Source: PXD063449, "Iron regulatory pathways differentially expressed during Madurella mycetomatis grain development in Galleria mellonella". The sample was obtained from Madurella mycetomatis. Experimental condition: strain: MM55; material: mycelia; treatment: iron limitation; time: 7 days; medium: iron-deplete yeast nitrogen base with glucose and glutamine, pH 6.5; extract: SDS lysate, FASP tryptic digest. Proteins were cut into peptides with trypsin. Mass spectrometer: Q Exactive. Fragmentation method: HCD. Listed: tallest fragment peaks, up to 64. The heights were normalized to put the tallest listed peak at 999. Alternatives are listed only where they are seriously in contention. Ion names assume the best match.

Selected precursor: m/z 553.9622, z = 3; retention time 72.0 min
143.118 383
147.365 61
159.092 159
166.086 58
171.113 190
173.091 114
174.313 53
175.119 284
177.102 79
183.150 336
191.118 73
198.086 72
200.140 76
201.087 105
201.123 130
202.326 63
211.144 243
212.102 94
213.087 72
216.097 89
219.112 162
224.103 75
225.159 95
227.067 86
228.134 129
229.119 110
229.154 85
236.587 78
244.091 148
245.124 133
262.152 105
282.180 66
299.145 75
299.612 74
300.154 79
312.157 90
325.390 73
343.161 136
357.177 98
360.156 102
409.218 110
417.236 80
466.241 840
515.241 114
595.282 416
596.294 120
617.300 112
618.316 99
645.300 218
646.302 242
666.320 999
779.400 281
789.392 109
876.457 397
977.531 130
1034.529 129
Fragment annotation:
* 175.119 = y1+
* 262.152 = y2+
* 409.218 = y3+
* 466.241 = y4+
* 595.282 = y5+
* 666.320 = y6+
* 779.400 = y7+
* 876.457 = y8+
* 1034.529 = y10+
* 171.113 = b2+
* 245.124 = y2-NH3+
* 977.531 = b10-NH3+
* 143.118 = a2+
* 173.091 = AE-CO internal
* 183.150 = PL-CO internal
* 200.140 = VQ-CO internal
* 201.087 = AE internal
* 201.123 = DI-CO internal
* 211.144 = PL internal
* 216.097 = QD-CO internal
* 228.134 = VQ internal
* 229.119 = DI internal
* 244.091 = QD internal
* 282.180 = PLA internal
* 300.154 = DIA internal
* 343.161 = VQD internal
* 357.177 = QDI internal
Rank 1: GLVQDIASPLAEGFSR, probability 99%
Modifications: none | Theoretical neutral mass: 1658.8628 Da | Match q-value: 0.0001 | Source protein: Eburicol 14-alpha-demethylase (MMYC01_202883, A0A175W9Q1) | Position in protein: 2-17 | Observed mass: 1658.865 Da | Order taken from the database: G1-L2, V3-I6, A7-S8